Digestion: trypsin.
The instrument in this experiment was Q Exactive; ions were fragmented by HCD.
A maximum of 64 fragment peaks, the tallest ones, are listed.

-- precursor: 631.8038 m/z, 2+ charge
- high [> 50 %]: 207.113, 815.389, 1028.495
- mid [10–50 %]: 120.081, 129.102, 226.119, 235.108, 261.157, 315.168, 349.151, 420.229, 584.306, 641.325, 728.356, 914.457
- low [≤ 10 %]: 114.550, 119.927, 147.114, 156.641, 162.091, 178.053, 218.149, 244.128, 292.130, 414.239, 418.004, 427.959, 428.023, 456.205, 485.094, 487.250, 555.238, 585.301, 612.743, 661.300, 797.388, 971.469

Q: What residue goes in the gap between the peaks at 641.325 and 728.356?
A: That is a gap of 87.031, so it matches serine (S) (residue mass 87.032).

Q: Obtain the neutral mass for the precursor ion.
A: It comes to 1261.593 Da, via (m/z − 1.00728) × 2.

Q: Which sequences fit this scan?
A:
1. SFGGVSSGPPENK, probability 99%

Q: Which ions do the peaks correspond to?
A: imm. F = 120.081, y1-H2O = 129.102, y1 = 147.114, a2 = 207.113, b2 = 235.108, y2-NH3 = 244.128, y2 = 261.157, b3 = 292.130, b4 = 349.151, y4 = 487.250, y5 = 584.306, y6 = 641.325, b8-H2O = 661.300, y7 = 728.356, y8-H2O = 797.388, y8 = 815.389, y9 = 914.457, y10 = 971.469, y11 = 1028.495

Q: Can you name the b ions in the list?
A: b2, b3 and b4.

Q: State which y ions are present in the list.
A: y1, y2, y4, y5, y6, y7, y8, y9, y10 and y11.

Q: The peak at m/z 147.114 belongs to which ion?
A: m/z 147.114 represents y1, namely the last residue (K), charge 1+.